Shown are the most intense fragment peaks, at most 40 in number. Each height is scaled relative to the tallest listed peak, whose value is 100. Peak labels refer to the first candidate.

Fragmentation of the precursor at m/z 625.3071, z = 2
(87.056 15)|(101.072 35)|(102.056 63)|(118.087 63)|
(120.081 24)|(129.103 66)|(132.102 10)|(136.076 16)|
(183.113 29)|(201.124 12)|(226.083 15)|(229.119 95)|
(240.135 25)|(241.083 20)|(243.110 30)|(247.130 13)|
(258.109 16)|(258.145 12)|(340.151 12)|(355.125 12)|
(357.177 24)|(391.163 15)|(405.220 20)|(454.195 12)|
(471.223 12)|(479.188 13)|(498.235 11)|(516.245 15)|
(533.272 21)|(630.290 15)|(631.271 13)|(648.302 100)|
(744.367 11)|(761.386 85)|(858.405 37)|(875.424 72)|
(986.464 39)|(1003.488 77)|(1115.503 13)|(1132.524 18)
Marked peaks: immonium N = 87.056; immonium Q = 101.072; immonium E = 102.056; y1 = 118.087; immonium F = 120.081; y2-H2O = 229.119; b2-H2O = 240.135; internal NQ = 243.110; y2 = 247.130; internal QE = 258.109; b2 = 258.145; y3-H2O = 357.177; internal FQD = 391.163; b3 = 405.220; y4-H2O = 471.223; b4-NH3 = 516.245; b4 = 533.272; b5-H2O = 630.290; b5-NH3 = 631.271; b5 = 648.302; b6-NH3 = 744.367; b6 = 761.386; b7-NH3 = 858.405; b7 = 875.424; b8-NH3 = 986.464; b8 = 1003.488; b9-NH3 = 1115.503; b9 = 1132.524
Proposed sequence: KEFQDLNQEV [99%]
Mods: none
Chemical formula: C54H84N14O20
Monoisotopic mass: 1248.5986 Da
Error: +0.8 ppm
Cleavages seen: 8 of 9
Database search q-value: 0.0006
Protein's organism: Homo sapiens
Observed mass: 1248.600 Da

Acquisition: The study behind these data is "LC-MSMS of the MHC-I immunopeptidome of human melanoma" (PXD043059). The biological material was derived from Homo sapiens. The study maps the MHC class I immunopeptidome of human melanoma to identify tumor antigens for immunotherapy. HLA class I-bound peptides were immunopurified and sequenced by LC-MS/MS, and the peptides were identified against sample-specific databases built from RNA-sequencing. The deposited runs come from several melanoma samples (cell lines or tumor tissues), each injected once or twice, with no treatment groups. Data were acquired on peptides that had not been treated with a protease. Acquired on orbitrap.